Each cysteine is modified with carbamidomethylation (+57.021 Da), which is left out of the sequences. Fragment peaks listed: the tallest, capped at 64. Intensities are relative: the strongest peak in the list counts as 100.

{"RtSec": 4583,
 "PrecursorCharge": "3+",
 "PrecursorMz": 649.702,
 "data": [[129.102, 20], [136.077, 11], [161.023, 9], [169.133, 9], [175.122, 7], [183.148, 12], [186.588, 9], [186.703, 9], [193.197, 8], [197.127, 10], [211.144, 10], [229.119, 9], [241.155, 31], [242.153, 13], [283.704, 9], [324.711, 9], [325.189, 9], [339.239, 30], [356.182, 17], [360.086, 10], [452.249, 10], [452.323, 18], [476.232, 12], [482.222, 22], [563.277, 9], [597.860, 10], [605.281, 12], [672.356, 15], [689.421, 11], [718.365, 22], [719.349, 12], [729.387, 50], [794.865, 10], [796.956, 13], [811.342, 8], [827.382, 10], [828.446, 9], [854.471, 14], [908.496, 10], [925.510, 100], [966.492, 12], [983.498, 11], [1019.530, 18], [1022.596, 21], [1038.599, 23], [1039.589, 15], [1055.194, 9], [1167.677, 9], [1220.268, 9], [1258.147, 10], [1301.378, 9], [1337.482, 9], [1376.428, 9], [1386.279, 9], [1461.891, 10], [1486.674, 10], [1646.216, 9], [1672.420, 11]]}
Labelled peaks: y1 +R at 175.12, y6 at 672.36, y7 +G at 729.39, y8 +V at 828.45, y9 +P at 925.51, y10 +I at 1038.60, b2 +[Formyl]-VL at 241.16, b3 +D at 356.18, b10 at 1022.60, y9-NH3 at 908.50, b5-H2O at 482.22, internal PIK at 339.24, internal PIKI at 452.32
Candidate peptides:
1) [Formyl]-VLDSGAPIKIPVGPETLGR, 0.40
Observed mass: 1946.084 Da

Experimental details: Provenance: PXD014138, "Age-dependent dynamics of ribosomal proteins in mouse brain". Organism of origin: Mus musculus. Ribosome-enriched fractions briefly run into 1D SDS gel, reduced (DTT), alkylated (iodoacetamide), in-gel trypsin digested; nano-LC on 500 mm x 75 µm C18 column (Ultimate 3000) with Orbitrap Fusion, DDA and DIA acquisition. Experimental condition: strain: CD-1 IGS. The peptides result from digestion with trypsin. Data were collected on Orbitrap Fusion.